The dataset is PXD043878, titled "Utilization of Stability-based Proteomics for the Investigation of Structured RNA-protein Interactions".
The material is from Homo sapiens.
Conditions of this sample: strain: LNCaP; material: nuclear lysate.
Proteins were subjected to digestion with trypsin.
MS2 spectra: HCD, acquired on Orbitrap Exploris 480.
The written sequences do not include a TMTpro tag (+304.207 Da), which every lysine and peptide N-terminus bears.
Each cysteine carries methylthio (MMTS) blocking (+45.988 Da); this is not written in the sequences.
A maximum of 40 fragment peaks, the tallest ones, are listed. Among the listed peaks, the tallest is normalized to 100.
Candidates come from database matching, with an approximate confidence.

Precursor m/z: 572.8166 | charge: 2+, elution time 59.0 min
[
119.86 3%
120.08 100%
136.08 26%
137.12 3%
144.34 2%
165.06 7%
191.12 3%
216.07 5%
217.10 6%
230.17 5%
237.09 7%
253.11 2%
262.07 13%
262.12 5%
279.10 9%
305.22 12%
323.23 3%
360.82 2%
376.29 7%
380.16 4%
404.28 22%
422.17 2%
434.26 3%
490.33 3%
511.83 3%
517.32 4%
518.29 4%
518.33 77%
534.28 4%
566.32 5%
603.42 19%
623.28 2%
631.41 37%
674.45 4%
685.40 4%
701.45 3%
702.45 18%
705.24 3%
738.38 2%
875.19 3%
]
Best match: VNIAFNY - moderate, 65%
Fragment assignments: 404.28 (b1 +V) | 518.33 (b2 +N) | 631.41 (b3 +I) | 702.45 (b4 +A) | 279.10 (y2-NH3) | 376.29 (a1) | 490.33 (a2) | 603.42 (a3) | 674.45 (a4) | 262.12 (internal-FN) | 120.08 (imm F) | 136.08 (imm Y) | 305.22 (whole tag)